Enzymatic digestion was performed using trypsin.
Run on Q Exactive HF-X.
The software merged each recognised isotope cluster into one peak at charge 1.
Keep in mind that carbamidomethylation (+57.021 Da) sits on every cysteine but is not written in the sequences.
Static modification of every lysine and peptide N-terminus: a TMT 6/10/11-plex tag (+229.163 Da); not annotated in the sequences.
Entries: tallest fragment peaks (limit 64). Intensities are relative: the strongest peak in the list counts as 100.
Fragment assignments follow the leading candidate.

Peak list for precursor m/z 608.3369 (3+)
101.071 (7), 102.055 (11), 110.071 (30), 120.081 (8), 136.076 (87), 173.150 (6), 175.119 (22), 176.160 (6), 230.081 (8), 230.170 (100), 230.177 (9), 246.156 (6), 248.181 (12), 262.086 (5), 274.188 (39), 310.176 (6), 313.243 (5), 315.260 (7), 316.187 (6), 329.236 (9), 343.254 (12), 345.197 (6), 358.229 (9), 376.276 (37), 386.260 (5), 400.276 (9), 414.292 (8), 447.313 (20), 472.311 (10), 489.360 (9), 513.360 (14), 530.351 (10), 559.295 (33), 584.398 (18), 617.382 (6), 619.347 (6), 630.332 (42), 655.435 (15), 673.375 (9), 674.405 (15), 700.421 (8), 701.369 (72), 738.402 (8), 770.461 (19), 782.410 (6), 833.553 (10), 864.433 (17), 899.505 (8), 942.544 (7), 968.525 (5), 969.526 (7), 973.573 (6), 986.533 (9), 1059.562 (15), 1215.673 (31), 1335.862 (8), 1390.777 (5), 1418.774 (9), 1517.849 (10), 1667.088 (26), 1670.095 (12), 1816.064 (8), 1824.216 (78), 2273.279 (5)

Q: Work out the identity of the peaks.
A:
ion	m/z
y1 +K	376.276
y2 +A	447.313
y5 +GSM[Oxidation]	738.402
b2 +GI	400.276
b3 +L	513.360
b4 +A	584.398
b5 +A	655.435
b6 +D	770.461
b7 +E	899.505
b8 +S	986.533
y3-CH4SO	530.351
y4-CH4SO	617.382
y5-CH4SO	674.405
b8-H2O	968.525
imm E	102.055
tag ion	230.170

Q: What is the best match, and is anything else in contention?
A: GILAADESVGSM[Oxidation]AK
Probability correct: 0.99

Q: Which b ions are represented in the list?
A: b2, b3, b4, b5, b6, b7 and b8.

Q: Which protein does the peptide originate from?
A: Fructose-bisphosphate aldolase C (ALDOC, P09972), residues 29 to 42.